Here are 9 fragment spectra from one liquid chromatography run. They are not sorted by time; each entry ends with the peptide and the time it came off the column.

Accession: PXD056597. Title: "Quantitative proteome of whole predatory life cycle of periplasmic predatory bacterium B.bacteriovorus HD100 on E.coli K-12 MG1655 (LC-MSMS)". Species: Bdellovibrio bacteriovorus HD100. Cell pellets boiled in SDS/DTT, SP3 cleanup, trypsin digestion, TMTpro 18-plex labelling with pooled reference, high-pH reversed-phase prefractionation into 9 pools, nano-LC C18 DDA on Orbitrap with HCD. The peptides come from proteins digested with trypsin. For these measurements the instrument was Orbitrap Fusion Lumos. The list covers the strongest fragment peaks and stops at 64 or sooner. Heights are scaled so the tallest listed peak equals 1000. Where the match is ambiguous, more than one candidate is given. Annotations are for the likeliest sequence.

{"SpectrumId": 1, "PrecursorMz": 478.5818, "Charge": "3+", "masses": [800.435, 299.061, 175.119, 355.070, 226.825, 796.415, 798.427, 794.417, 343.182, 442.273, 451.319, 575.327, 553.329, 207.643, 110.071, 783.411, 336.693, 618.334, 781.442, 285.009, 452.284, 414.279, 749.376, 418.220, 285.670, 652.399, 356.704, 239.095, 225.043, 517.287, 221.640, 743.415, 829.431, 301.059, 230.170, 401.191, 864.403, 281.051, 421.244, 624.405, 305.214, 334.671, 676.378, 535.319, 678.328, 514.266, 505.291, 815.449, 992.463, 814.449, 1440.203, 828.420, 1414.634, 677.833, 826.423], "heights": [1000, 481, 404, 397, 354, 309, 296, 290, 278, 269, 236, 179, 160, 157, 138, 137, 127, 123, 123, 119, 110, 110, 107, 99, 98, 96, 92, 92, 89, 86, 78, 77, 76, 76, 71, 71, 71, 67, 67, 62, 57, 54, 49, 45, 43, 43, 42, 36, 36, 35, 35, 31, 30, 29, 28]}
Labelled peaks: y1 +R at 175.12, y3 +WG at 418.22, y4 +V at 517.29, y5 +T at 618.33, y6 +M at 749.38, y7 +D at 864.40, y8 +Q at 992.46, b1 +[+304.2071]-H at 442.27, b1²⁺ at 221.64, b2²⁺ +Q at 285.67, b3²⁺ +D at 343.18, y3-NH3 at 401.19, b3-NH3²⁺ at 334.67, a1 at 414.28, imm H at 110.07, cleaved tag at 305.21
Call: [+304.2071]-HQDMTVWGR (prob. 99%)
tR = 46.6 min

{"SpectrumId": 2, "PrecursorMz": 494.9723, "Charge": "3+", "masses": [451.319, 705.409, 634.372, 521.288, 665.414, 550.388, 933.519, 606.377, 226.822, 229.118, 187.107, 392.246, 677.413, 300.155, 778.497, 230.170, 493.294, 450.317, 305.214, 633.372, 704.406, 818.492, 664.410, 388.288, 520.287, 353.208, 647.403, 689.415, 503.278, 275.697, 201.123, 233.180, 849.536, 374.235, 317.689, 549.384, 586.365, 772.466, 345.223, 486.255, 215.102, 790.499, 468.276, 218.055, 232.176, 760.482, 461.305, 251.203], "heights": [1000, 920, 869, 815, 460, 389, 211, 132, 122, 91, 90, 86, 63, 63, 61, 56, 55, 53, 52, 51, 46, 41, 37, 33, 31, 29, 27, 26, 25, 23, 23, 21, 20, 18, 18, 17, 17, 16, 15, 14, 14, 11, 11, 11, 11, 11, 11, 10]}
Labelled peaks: y1 +K[+304.2071] at 451.32, y2 +V at 550.39, y2²⁺ at 275.70, y3 +D at 665.41, y4 +L at 778.50, y5 +A at 849.54, b1 +[+304.2071]-S at 392.25, b2 +E at 521.29, b3 +I at 634.37, b4 +A at 705.41, b5 +L at 818.49, b6 +D at 933.52, y3-H2O at 647.40, y4-H2O at 760.48, b2-H2O at 503.28, a2 at 493.29, a3 at 606.38, a4 at 677.41, a5 at 790.50, DV-CO internal at 187.11, LD-CO internal at 201.12, DV internal at 215.10, LD internal at 229.12, ALD internal at 300.16, cleaved tag at 305.21
Call: [+304.2071]-SEIALDVK[+304.2071] (prob. 99%)
tR = 64.5 min

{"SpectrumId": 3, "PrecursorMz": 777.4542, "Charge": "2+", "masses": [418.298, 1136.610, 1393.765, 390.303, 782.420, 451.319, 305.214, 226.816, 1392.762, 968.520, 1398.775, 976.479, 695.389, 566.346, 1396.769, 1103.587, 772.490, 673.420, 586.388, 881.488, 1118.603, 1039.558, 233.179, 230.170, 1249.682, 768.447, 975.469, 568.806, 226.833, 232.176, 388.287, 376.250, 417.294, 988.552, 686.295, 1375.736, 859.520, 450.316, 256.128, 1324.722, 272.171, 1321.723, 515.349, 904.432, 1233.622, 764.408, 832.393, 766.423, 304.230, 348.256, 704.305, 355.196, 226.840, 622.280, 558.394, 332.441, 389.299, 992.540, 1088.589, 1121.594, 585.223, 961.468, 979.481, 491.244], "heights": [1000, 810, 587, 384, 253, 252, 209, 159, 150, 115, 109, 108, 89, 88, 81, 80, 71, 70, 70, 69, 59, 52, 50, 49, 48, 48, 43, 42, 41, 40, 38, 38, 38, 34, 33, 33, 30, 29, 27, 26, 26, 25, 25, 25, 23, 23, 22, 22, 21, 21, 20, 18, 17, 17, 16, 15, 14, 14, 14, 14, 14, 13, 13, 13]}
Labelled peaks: y1 +K[+304.2071] at 451.32, y2 +D at 566.35, y3 +E at 695.39, y4 +S at 782.42, y5 +V at 881.49, y6 +S at 968.52, y7 +A at 1039.56, y8 +P at 1136.61, y8²⁺ at 568.81, b1 +[+304.2071]-L at 418.30, b2 +P at 515.35, b3 +A at 586.39, b4 +S at 673.42, b5 +V at 772.49, b6 +S at 859.52, b8 +ED at 1103.59, y4-H2O at 764.41, y8-H2O at 1118.60, a1 at 390.30, a3 at 558.39, prec-H2O²⁺ at 768.45, PAS internal at 256.13, PASV internal at 355.20, cleaved tag at 305.21
Call: [+304.2071]-LPASVSEDK[+304.2071] (prob. 99%)
tR = 56.5 min

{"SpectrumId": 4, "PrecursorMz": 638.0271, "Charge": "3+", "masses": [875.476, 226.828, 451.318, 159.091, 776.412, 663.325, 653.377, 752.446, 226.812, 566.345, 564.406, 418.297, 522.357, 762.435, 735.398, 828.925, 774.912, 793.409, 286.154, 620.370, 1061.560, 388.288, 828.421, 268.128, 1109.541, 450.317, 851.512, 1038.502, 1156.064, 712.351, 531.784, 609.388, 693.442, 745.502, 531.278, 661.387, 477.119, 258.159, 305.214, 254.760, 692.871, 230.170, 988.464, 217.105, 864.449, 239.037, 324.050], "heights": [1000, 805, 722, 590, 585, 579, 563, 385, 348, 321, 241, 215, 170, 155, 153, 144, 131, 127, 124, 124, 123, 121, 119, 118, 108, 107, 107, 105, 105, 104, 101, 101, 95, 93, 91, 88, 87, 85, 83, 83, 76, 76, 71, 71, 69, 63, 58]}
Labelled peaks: y1 +K[+304.2071] at 451.32, y2 +D at 566.35, y3 +S at 653.38, y4 +V at 752.45, y5 +V at 851.51, b3 +[+304.2071]-END at 663.33, b4 +L at 776.41, b5 +V at 875.48, b6 +W at 1061.56, VW-CO internal at 258.16, VW internal at 286.15, imm W at 159.09, cleaved tag at 305.21
Call: [+304.2071]-ENDLVWVVSDK[+304.2071] (prob. 99%)
tR = 80.5 min

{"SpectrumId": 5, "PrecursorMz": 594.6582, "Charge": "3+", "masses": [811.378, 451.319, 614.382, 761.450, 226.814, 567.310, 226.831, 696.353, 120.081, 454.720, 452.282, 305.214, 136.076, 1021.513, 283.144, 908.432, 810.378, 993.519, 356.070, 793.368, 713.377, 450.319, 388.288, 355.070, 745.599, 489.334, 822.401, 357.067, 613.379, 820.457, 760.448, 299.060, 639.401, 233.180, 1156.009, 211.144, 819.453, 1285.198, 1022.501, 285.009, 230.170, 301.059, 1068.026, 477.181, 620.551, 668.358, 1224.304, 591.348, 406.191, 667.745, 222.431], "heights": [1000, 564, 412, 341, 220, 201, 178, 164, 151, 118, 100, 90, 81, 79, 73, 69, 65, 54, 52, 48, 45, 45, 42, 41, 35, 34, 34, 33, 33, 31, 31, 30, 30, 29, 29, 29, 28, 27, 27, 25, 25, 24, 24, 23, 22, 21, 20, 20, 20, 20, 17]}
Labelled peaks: y1 +K[+304.2071] at 451.32, y2 +Y at 614.38, y3 +F at 761.45, b1 +[+304.2071]-F at 452.28, b2 +D at 567.31, b3 +E at 696.35, b4 +D at 811.38, b5 +P at 908.43, b6 +I at 1021.51, b4-H2O at 793.37, a3 at 668.36, a6 at 993.52, PI internal at 211.14, imm F at 120.08, imm Y at 136.08, cleaved tag at 305.21
Call: [+304.2071]-FDEDPIFYK[+304.2071] (prob. 99%)
tR = 80.1 min

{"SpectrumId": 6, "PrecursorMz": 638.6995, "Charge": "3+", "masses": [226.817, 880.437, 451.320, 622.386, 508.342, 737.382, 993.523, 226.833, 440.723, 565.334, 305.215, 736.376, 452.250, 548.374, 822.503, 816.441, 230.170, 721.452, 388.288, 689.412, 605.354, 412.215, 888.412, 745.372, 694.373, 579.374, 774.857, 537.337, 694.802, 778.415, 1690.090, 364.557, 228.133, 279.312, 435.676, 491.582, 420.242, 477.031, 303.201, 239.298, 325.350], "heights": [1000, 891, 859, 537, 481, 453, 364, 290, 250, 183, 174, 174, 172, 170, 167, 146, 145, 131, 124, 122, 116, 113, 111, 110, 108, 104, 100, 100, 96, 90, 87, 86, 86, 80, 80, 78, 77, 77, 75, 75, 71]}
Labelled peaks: y1 +K[+304.2071] at 451.32, y2 +G at 508.34, y3 +N at 622.39, y4 +V at 721.45, y5 +T at 822.50, b1 +[+304.2071]-M[+15.9949] at 452.25, b2 +I at 565.33, b3 +E at 694.37, b5 +EG at 880.44, b6 +L at 993.52, y3-NH3 at 605.35, b5-CH4SO at 816.44, a2 at 537.34, cleaved tag at 305.22
Call: [+304.2071]-M[+15.9949]IEEGLVTVNGK[+304.2071] (prob. 99%)
tR = 65.1 min

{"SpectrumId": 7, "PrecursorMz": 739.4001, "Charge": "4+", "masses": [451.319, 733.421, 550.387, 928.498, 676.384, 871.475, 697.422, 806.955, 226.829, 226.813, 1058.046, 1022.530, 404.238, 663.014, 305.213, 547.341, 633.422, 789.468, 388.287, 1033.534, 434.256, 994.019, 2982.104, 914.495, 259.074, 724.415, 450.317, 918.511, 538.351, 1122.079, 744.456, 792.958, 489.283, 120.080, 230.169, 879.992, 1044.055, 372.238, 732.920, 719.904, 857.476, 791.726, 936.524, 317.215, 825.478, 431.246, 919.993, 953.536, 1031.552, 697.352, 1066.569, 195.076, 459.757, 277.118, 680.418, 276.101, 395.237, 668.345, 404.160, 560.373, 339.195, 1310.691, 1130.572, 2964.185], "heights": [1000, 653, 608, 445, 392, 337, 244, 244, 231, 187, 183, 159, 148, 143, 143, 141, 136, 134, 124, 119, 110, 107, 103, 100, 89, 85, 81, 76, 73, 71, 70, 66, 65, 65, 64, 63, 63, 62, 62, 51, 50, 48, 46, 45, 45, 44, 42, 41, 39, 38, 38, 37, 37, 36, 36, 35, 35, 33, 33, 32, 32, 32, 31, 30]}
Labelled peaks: y1 +K[+304.2071] at 451.32, y2 +V at 550.39, y3 +M[+15.9949] at 697.42, y4 +Q at 825.48, y6 +GA at 953.54, b1 +[+304.2071]-E at 434.26, b2 +I at 547.34, b3 +E at 676.38, b4 +L at 789.47, b5 +E at 918.51, b7²⁺ +NK[+304.2071] at 732.92, y3-CH4SO at 633.42, y6-NH3 at 936.52, b7-NH3²⁺ at 724.42, M[+15.9949]GA internal at 276.10, M[+15.9949]GAQ internal at 404.16, imm F at 120.08, cleaved tag at 305.21
Call: [+304.2071]-EIELENK[+304.2071]FENM[+15.9949]GAQM[+15.9949]VK[+304.2071] (prob. 99%)
tR = 76.3 min

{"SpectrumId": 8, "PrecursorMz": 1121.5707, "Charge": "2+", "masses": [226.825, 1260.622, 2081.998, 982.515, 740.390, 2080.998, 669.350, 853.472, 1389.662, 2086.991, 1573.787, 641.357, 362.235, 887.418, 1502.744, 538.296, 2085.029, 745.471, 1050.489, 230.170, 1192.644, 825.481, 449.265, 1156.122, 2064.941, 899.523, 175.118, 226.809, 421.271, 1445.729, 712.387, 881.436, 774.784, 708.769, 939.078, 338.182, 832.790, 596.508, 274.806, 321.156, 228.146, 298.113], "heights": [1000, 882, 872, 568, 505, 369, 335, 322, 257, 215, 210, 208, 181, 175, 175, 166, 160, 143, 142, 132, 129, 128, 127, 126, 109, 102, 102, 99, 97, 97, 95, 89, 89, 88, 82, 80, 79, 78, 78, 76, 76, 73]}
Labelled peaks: y1 +R at 175.12, y2 +Y at 338.18, y4 +TV at 538.30, y7 +GYE at 887.42, y8 +Y at 1050.49, y10 +PL at 1260.62, y11 +E at 1389.66, y12 +I at 1502.74, y13 +A at 1573.79, b1 +[+304.2071]-G at 362.24, b2 +S at 449.27, b4 +GY at 669.35, b5 +A at 740.39, b6 +I at 853.47, b7 +E at 982.52, b9 +PL at 1192.64, y2-NH3 at 321.16, a2 at 421.27, a4 at 641.36, a6 at 825.48
Call: [+304.2071]-GSGYAIEPLYGYETVYR (prob. 99%)
tR = 77.5 min

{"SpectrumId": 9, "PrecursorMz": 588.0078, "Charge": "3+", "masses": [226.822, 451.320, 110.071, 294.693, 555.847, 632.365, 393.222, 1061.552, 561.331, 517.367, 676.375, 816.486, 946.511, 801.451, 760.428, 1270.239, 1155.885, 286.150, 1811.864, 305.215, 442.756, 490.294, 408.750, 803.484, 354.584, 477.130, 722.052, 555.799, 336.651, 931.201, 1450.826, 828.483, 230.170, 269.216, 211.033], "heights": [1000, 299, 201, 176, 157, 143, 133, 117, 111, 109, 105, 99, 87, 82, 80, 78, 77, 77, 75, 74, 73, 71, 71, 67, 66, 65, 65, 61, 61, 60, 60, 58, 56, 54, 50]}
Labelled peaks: y1 +K[+304.2071] at 451.32, y2²⁺ +H at 294.69, y4 +DI at 816.49, y4²⁺ at 408.75, b2 +[+304.2071]-NA at 490.29, b3 +A at 561.33, b4 +A at 632.37, b5 +Q at 760.43, b8 +SVD at 1061.55, imm H at 110.07, cleaved tag at 305.22
Call: [+304.2071]-NAAAQSVDIHK[+304.2071] (prob. 99%)
tR = 45.0 min